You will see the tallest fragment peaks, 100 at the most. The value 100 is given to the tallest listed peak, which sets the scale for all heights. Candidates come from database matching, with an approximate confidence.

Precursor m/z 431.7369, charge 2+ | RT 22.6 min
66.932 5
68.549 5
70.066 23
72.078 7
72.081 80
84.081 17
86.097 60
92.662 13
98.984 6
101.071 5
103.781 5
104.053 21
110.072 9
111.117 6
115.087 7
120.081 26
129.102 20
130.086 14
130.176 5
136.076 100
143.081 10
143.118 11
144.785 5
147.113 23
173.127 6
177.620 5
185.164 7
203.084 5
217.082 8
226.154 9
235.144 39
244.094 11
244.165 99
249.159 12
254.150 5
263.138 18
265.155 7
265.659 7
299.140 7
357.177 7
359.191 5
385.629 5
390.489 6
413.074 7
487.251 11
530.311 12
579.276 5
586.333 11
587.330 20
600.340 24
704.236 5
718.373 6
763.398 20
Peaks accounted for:
147.113 → y1
244.165 → y2
359.191 → y3
487.251 → y4
600.340 → y5
763.398 → y6
263.138 → b2
129.102 → y1-H2O
130.086 → y1-NH3
226.154 → y2-H2O
235.144 → a2
244.094 → internal-QD
357.177 → internal-IQD
70.066 → imm P
72.081 → imm V
84.081 → imm K-NH3
86.097 → imm L/I
101.071 → imm Q
136.076 → imm Y
Best candidate: VYIQDPK 99%
PTMs: none
Chemical formula: C40H63N9O12
Calculated mass: 861.4596 Da
Precursor mass error: -0.4 ppm
Matched intensity: 67%
Bonds covered: 6 of 6
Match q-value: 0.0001
Source protein: Alpha-2-macroglobulin (A2M, P01023)
Position in protein: 165-171
Precursor neutral mass: 861.459 Da
Peptide ends: one end was not made by the enzyme
Order not shown by the fragments: none

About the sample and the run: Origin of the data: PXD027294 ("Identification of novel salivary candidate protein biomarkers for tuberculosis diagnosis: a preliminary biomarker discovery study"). Biological source: Homo sapiens. Experimental condition: material: saliva. Peptides were generated by digestion with trypsin. For these measurements the instrument was Q Exactive and fragmentation was done by HCD.